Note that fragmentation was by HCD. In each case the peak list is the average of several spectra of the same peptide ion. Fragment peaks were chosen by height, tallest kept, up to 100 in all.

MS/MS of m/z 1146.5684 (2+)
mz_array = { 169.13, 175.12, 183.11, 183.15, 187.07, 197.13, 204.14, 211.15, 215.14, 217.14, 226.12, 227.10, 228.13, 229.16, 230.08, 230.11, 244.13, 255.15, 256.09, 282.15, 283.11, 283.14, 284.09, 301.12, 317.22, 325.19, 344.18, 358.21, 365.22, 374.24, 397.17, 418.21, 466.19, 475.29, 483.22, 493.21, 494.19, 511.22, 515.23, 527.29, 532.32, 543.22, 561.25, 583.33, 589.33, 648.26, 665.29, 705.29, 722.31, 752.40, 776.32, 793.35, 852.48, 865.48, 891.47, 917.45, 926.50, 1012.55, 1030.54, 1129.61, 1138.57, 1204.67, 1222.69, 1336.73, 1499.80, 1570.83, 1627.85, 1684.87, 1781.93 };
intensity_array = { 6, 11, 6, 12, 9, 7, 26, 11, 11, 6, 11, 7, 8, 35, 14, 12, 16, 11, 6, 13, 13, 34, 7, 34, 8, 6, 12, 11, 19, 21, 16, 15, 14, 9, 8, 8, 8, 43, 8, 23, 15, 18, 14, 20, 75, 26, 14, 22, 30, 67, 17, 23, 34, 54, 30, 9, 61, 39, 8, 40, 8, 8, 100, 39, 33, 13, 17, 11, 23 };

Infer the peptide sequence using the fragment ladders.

Taking the precursor at m/z 1146.5684 with its charge of 2+, we get a neutral mass of 2291.122 Da.

y series, reading in from the C-terminus, initial value water plus a proton (19.018):
y2 204.14: +185.12 = possibly G + K
y3 317.22: +113.08 = L/I
y4 374.24: +57.02 = G
y5 475.29: +101.05 = T
y? 589.33: +114.04 = maybe N, or G + G
y? 752.40: +163.07 = Y
y? 865.48: +113.08 = L/I
y? 1012.55: +147.07 = F
y? 1222.69: +210.14 = possibly L/I + P
y? 1336.73: +114.04 = N
y? 1499.80: +163.07 = Y
y? 1570.83: +71.03 = A
y? 1627.85: +57.02 = G
y? 1684.87: +57.02 = G
y? 1781.93: +97.06 = P
Between the last y ion and the whole peptide (MH+): 510.20 = a gap, not read here

b ladder as read from the N-terminus, with a proton (1.007) as the base:
b? 282.15: +281.14 = a gap, not read here
b? 397.17: +115.02 = D
b? 511.22: +114.05 = N
b? 665.29: +154.07 = possibly G + P
b? 722.31: +57.02 = G
b? 793.35: +71.04 = A

So far the sequence reads {281.14}DNPGGAYN{210.14}FLY{114.04}TGL{185.12}, with masses in place of the unread parts. I and L are not distinguished.

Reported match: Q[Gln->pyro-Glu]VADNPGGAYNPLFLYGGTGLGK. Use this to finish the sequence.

281.14 = Q[Gln->pyro-Glu]VA (calculated 281.138)
210.14 = PL (calculated 210.137)
114.04 = GG (calculated 114.043)
185.12 = GK (calculated 185.116)
The whole peptide comes to 2291.122 Da, against 2291.122 measured.

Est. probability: 99%
Ion assignments: y2 at 204.14 | y3 at 317.22 | y4 at 374.24 | y5 at 475.29 | y7 at 589.33 | y8 at 752.40 | y9 at 865.48 | y10 at 1012.55 | y12 at 1222.69 | y13 at 1336.73 | y14 at 1499.80 | y15 at 1570.83 | y16 at 1627.85 | y17 at 1684.87 | y18 at 1781.93 | y18++ at 891.47 | b3 at 282.15 | b4 at 397.17 | b5 at 511.22 | b7 at 665.29 | b8 at 722.31 | b9 at 793.35 | y12-H2O at 1204.67 | b5-H2O at 493.21 | b5-NH3 at 494.19 | b7-NH3 at 648.26 | b8-NH3 at 705.29 | b9-NH3 at 776.32 | a2 at 183.11 | a5 at 483.22 | PL-CO internal at 183.15 | AD internal at 187.07 | PL internal at 211.15 | GLG internal at 228.13 | DN internal at 230.08 | PGGA internal at 283.14 | ADN internal at 301.12 | NPL internal at 325.19 | PLF internal at 358.21